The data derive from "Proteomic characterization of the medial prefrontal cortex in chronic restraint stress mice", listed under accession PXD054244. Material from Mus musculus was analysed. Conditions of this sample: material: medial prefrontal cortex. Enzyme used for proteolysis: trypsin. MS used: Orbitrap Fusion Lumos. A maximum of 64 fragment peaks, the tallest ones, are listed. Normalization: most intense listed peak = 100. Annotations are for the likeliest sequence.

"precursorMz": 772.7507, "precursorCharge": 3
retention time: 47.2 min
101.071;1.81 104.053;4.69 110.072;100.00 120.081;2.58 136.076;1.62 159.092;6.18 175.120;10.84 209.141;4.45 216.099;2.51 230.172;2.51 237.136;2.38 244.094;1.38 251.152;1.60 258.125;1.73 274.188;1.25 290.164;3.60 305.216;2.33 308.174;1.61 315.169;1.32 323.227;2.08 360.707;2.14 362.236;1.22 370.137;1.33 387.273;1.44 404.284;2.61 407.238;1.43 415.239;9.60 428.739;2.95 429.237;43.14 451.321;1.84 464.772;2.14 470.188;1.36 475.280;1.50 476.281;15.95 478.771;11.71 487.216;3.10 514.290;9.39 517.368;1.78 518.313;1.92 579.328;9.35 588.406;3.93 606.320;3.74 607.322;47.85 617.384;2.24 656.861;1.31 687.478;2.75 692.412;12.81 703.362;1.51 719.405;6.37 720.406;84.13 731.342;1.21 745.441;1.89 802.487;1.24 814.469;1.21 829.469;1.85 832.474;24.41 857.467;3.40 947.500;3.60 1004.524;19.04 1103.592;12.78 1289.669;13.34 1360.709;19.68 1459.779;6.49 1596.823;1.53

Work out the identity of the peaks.
175.120: y1 +R
274.188: y2 +V
387.273: y3 +L
518.313: y4 +M
617.384: y5 +V
745.441: y6 +Q
832.474: y7 +S
947.500: y8 +D
1004.524: y9 +G
1103.592: y10 +V
1289.669: y11 +W
1360.709: y12 +A
1459.779: y13 +V
1596.823: y14 +H
362.236: b1 +[+304.2071]-G
476.281: b2 +N
607.322: b3 +M
720.406: b4 +L
857.467: b5 +H
429.237: b5++
478.771: b6++ +V
514.290: b7++ +A
656.861: b9++ +WV
814.469: y7-H2O
579.328: a3
692.412: a4
829.469: a5
209.141: int(HV-CO)
216.099: int(SQ)
237.136: int(HV)
251.152: int(LH)
258.125: int(AW)
308.174: int(HVA)
315.169: int(SQV)
101.071: imm Q
104.053: imm M
110.072: imm H
159.092: imm W
305.216: tag ion

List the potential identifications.
[+304.2071]-GNMLHVAWVGDSQVMLVR (firm)